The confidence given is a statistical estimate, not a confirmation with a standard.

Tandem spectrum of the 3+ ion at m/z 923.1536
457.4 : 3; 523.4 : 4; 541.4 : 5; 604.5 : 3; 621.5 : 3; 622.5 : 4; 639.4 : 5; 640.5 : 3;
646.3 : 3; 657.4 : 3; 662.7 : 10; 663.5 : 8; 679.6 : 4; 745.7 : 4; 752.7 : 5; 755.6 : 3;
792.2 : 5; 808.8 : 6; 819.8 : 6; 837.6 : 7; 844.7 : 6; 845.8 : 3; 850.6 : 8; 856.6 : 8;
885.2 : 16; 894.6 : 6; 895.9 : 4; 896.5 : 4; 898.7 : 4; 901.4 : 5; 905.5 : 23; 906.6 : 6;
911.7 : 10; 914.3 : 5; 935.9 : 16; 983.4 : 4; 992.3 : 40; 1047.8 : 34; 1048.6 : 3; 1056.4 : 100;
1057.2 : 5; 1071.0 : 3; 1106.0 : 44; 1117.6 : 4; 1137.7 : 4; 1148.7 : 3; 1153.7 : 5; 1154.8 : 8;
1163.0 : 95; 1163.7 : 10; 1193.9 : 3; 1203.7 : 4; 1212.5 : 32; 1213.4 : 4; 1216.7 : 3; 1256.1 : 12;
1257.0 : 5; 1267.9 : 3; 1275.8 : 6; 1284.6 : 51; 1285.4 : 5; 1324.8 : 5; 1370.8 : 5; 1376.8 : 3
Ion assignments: 639.4 -> b7-H2O; 657.4 -> b7; 662.7 -> y14^2; 856.6 -> y26^3; 885.2 -> y18^2; 935.9 -> y19^2; 992.3 -> y20^2; 1056.4 -> y21^2; 1106.0 -> y22^2; 1163.0 -> y23^2; 1212.5 -> y24^2; 1256.1 -> y25^2; 1284.6 -> y26^2; 1324.8 -> y14
First choice: SLGSVNVQLTMEALGGGGHLTNAATQLK
Match probability: 99%
PTMs: none | Formula: C117H199N35O40S | Calculated mass: 2766.4334 Da | Error: +2.0 ppm | Explained intensity: 61% | Bond coverage: 10 of 27 | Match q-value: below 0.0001 | Source protein: Cyclic-di-AMP phosphodiesterase (NWMN_0013, A0A0H3K601) | Precursor neutral mass: 2766.439 Da | Order not shown by the fragments: S1-L2, M11-L14, G15-K28

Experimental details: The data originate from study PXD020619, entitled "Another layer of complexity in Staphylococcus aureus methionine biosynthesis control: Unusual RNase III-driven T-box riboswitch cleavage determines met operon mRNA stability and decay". Taxon: Staphylococcus aureus subsp. aureus str. Newman. The enzyme used for digestion was trypsin. MS2 fragmentation method: CID. Fragment masses are of low resolution, good to about 0.5 m/z.